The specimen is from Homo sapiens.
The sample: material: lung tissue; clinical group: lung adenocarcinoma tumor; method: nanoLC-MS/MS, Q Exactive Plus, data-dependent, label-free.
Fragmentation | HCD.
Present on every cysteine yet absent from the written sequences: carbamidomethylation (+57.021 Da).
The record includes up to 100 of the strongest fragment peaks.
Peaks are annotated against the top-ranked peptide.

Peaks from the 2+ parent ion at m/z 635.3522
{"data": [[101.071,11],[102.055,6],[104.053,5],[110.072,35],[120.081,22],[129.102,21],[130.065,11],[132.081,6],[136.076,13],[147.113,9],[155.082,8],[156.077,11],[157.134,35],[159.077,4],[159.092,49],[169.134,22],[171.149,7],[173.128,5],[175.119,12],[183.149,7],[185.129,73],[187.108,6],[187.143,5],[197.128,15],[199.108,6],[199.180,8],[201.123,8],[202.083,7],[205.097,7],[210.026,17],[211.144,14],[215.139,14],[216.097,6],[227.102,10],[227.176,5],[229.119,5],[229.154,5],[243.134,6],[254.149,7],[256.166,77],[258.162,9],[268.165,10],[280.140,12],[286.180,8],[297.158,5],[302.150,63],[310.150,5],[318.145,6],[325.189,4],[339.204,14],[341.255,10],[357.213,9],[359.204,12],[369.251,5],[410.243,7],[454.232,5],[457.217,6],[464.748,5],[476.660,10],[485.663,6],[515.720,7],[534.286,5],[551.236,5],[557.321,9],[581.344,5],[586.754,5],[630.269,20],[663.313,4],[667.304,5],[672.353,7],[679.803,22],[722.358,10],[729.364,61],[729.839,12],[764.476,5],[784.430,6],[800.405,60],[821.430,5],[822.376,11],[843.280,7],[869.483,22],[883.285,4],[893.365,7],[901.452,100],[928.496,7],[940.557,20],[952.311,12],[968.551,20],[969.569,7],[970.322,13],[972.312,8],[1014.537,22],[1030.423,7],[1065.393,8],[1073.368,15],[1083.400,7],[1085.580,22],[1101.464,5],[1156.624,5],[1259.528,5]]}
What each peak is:
- y1 +W, 205.097
- y2 +P, 302.150
- y4 +RV, 557.321
- y5 +D, 672.353
- y6 +G, 729.364
- y7 +A, 800.405
- y8 +T, 901.452
- y9 +L, 1014.537
- y10 +A, 1085.580
- b2 +LA, 185.129
- b3 +A, 256.166
- b4 +L, 369.251
- b9, 869.483
- b10 +V, 968.551
- y10-H2O(2+), 534.286
- a2, 157.134
- a4, 341.255
- a10, 940.557
- internal VP-CO, 169.134
- internal LT-CO, 187.143
- internal VP, 197.128
- internal LT, 215.139
- internal AALT, 357.213
- immonium W, 159.092
Proposed sequence: LAALTAGDRVPW
ID confidence: very strong, 99%
Modified residues: none
Formula: C58H92N16O16
Monoisotopic mass: 1268.6877 Da
Explained intensity: 52%
Bonds covered: 10 of 11
Taxon: Homo sapiens
Observed mass: 1268.690 Da
Order taken from the database: L1-A2